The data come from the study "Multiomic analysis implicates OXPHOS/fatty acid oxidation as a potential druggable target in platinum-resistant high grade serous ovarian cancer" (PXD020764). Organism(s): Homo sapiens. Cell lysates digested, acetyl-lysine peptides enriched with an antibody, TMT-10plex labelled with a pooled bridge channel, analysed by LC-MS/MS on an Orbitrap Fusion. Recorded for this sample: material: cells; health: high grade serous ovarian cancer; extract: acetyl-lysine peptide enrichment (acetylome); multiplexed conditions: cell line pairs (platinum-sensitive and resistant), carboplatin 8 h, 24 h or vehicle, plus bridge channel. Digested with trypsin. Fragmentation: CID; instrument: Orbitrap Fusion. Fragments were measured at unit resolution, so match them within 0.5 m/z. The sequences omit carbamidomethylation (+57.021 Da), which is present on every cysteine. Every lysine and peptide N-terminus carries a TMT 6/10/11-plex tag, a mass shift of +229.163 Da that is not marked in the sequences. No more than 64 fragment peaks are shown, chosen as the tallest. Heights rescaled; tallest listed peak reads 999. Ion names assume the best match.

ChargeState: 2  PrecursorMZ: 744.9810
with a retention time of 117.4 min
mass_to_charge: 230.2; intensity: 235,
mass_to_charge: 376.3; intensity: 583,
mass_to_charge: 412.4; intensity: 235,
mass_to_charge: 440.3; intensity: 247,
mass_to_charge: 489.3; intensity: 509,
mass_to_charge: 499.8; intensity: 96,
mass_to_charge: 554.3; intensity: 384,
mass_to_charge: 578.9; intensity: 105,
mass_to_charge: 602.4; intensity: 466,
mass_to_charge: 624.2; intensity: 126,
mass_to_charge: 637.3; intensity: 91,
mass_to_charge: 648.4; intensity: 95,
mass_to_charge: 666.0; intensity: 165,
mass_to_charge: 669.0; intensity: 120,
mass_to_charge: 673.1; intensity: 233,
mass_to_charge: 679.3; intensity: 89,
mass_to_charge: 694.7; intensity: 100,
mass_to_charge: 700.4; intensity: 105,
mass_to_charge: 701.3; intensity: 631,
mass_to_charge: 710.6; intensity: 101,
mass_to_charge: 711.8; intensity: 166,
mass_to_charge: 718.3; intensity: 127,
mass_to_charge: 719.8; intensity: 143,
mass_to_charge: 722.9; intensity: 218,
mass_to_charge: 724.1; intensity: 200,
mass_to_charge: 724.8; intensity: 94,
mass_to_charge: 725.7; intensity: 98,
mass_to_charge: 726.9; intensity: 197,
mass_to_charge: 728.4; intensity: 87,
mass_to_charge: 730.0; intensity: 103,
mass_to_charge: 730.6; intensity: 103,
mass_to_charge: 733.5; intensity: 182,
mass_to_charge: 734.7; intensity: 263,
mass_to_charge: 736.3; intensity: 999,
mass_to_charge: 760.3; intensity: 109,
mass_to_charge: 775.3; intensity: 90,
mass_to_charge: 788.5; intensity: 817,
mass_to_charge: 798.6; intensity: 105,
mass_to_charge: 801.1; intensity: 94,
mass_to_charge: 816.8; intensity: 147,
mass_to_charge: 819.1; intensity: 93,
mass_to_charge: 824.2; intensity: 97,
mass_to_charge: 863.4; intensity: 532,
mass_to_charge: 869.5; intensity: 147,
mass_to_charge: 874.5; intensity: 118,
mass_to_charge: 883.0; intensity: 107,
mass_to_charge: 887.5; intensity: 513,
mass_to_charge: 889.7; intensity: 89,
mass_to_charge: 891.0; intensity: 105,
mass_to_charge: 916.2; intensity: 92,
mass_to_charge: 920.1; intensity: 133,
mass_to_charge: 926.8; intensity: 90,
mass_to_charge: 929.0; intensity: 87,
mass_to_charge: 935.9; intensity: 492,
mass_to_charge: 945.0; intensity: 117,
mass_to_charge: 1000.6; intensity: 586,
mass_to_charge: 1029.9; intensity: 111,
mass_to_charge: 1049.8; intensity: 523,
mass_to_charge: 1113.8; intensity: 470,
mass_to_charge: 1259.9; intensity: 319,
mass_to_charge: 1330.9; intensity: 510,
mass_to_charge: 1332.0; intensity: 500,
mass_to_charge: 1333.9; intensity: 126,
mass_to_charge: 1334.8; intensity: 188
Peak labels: prec-H2O^2 (736.3); y5 (788.5); y4 or b4 (701.3); b7 (1000.6); y1 (376.3); y7 (1049.8); b6 (887.5); y2 (489.3); y6 (935.9); b8 (1113.8); y3 (602.4); b3 (554.3); b2 (440.3); a2 (412.4); b6-H2O (869.5)
Assignment: PINFSVILK (99%)
Calculated monoisotopic mass: 1487.9481 Da; Matched intensity: 50%; Backbone bonds with an ion: 6 of 8; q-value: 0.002; Residues whose order the peaks leave open: P1-I2, S5-V6